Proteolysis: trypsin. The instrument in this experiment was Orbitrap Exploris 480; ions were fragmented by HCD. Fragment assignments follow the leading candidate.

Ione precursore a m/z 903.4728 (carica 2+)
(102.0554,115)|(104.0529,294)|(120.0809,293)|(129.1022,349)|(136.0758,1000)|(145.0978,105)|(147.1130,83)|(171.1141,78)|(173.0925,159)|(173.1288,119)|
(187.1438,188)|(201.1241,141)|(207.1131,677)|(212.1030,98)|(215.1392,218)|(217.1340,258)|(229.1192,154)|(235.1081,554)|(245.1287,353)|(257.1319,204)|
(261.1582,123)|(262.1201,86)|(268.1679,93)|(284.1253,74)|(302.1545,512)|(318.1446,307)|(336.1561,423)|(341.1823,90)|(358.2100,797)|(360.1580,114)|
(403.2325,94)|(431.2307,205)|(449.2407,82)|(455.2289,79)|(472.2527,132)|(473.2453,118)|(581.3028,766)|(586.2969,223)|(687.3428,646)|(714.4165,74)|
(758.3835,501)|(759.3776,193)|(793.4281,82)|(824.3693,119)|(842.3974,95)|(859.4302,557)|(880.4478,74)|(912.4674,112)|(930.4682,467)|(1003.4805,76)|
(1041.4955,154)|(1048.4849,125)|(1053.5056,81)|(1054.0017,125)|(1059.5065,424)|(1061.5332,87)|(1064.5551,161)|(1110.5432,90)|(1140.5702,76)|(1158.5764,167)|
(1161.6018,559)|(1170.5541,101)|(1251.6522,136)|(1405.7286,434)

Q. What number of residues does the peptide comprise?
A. Residue count: 17.

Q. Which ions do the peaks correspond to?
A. 104.0529 Imm-M, 120.0809 Imm-F, 129.1022 y1-H2O, 147.1130 y1, 171.1141 b2, 302.1545 b3, 581.3028 y11++, 793.4281 y7, 880.4478 y8, 1064.5551 y10, 1161.6018 y11, 1405.7286 y13

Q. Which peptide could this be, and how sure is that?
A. GLMVPFPPSSPSMALFK
Assignment confidence: high
Likely also present: YATLMDFFDEKQSYKLDPFLVEATATNNPNK (4+, m/z 903.44): 235.1081 b2, 261.1582 y2, 336.1561 b3, 358.2100 y3, 449.2407 b4, 472.2527 y4, 586.2969 y5, 687.3428 y6, 758.3835 y7, 859.4302 y8, 930.4682 y9, 1059.5065 y10, 1158.5764 y11